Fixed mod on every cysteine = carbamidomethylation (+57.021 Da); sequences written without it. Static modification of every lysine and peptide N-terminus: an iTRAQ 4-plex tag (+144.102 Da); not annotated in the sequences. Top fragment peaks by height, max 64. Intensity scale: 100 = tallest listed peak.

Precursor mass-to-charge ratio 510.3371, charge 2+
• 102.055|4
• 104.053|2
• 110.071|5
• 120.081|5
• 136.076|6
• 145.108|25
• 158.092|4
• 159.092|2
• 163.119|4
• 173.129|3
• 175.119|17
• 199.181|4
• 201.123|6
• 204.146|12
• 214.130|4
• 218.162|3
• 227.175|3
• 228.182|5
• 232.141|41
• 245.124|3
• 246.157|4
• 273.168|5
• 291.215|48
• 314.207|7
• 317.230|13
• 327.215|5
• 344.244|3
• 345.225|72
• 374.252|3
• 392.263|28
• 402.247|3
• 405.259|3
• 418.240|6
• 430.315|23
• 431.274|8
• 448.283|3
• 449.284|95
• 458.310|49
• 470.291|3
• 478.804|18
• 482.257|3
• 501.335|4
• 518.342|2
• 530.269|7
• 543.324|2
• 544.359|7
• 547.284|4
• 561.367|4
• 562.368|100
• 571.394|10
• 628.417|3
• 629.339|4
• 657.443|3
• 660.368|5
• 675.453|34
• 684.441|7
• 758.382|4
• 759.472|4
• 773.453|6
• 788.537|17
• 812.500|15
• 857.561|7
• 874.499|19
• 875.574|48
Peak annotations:
ion	m/z
y4	562.368
y3	449.284
b2	345.225
b3	458.310
y1	291.215
b1	232.141
y5	675.453
y2	392.263
tag ion	145.108
a3	430.315
y6	788.537
a2	317.230
a1	204.146
b4	571.394
y3-H2O	431.274
y4-H2O	544.359
b2-H2O	327.215
precursor-H2O^2	501.335
LI-CO internal	199.181
LI internal	227.175
y2-H2O	374.252
b5	628.417
y5-H2O	657.443
Candidates, best first: {"SLILGTK": "confident, 99%"}
Monoisotopic mass: 1018.6630 Da
Precursor mass error: -3.3 ppm
Matched intensity: 69%
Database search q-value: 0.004
Protein's organism: Mus musculus
Neutral mass: 1018.660 Da
Residues whose order the peaks leave open: none

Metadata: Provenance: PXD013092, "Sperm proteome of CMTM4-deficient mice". The sample analysed here came from Mus musculus. Recorded for this sample: material: sperm; itraq mix: Cmtm4 knockout and wild type. Protease: trypsin. What were the spectra measured on? Q Exactive.